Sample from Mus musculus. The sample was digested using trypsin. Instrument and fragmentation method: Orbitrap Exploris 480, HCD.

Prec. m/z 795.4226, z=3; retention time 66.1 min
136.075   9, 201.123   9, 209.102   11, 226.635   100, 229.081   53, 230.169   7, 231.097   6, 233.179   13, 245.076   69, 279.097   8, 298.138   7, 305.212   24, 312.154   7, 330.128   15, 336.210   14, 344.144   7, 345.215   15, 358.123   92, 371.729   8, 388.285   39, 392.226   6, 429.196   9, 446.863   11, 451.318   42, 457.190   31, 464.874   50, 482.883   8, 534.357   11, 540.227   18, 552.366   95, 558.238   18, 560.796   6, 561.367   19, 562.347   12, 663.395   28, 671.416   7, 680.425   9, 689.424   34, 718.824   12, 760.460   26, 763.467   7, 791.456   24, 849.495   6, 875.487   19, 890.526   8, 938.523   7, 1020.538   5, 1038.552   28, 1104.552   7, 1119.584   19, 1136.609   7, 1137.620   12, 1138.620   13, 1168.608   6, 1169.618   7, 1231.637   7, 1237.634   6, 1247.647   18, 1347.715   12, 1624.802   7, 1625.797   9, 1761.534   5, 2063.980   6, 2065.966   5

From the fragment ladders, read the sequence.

Converting the precursor at m/z 795.4226 (3+) to neutral mass gives 2383.246 Da.

y series, reading in from the C-terminus, initial value water plus a proton (19.018):
y1 451.318: +432.300 = K(+304.21)
y2 552.366: +101.048 = T
y3 689.424: +137.058 = H
y4 760.460: +71.036 = A
y5 875.487: +115.027 = D
y6 1038.552: +163.065 = Y
y7 1137.620: +99.068 = V
Between the last y ion and the whole peptide (MH+): 1246.63 = a stretch that the mass alone does not identify

Beginning at a proton (1.007), read the b ions from the N-terminus:
b2 229.081: +228.074 = maybe M + P, or N + N; order not shown
b3 358.123: +129.042 = E
b4 457.190: +99.067 = V
b5 558.238: +101.048 = T
b7 1119.584: +561.346 = maybe E + K(+304.21); order not shown
b8 1247.647: +128.063 = Q
b ion 1624.802: +377.155 = a stretch that the mass alone does not identify

These singly charged ions give only part of the sequence: (228.074 Da)EVT(561.346 Da)QVYDAHTK[TMTpro].

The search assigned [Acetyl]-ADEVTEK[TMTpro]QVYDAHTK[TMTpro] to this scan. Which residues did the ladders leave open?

Gap 228.074 -> [Acetyl]-AD (228.075)
Gap 561.346 -> EK[TMTpro] (561.345)
Total: 2383.252 Da calculated, 2383.246 Da from the precursor.

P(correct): 0.99
Labelled peaks:
immonium Y: 136.075
int(VT): 201.123
int(AH): 209.102
b2: 229.081
int(TE): 231.097
int(DE): 245.076
int(YD): 279.097
whole tag: 305.212
a3: 330.128
y3-H2O^2: 336.210
int(DEV): 344.144
y3^2: 345.215
b3: 358.123
y4-H2O^2: 371.729
a4: 429.196
y1: 451.318
b4: 457.190
y2-H2O: 534.357
b5-H2O: 540.227
y2: 552.366
b5: 558.238
y7-NH3^2: 560.796
int(K[TMTpro]Q): 561.367
int(EK[TMTpro]): 562.347
int(TEK[TMTpro]): 663.395
y3-H2O: 671.416
y3: 689.424
y4: 760.460
int(TEK[TMTpro]Q): 791.456
y9^2: 849.495
y5: 875.487
y6-H2O: 1020.538
y6: 1038.552
b7: 1119.584
y7: 1137.620
y7 isotope: 1138.620
b8: 1247.647
b11: 1624.802
b11 isotope: 1625.797